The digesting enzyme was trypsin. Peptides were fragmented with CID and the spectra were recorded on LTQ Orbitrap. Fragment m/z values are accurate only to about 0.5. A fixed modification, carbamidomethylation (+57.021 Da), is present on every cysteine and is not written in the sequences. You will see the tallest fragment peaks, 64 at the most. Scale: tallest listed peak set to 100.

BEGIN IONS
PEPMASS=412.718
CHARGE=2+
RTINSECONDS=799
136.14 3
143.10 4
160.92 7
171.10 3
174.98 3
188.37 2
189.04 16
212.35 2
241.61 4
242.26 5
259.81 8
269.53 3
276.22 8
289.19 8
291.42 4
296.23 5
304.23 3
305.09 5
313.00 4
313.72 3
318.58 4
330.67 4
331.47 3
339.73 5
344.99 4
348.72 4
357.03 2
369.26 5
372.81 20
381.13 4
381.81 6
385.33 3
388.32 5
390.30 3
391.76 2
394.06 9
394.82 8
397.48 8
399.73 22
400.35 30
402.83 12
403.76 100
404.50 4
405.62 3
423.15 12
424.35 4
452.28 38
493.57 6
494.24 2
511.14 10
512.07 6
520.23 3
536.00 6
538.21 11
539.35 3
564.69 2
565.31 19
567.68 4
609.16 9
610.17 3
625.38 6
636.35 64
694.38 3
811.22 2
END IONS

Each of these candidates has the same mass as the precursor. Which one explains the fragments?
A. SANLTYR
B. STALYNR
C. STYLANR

B, sequence STALYNR.

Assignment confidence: 99%
Fragment matches: 136.14 [imm. Y], 171.10 [b2-H2O], 174.98 [y1], 189.04 [b2], 289.19 [y2], 403.76 [prec-H2O^2], 452.28 [y3], 565.31 [y4], 636.35 [y5]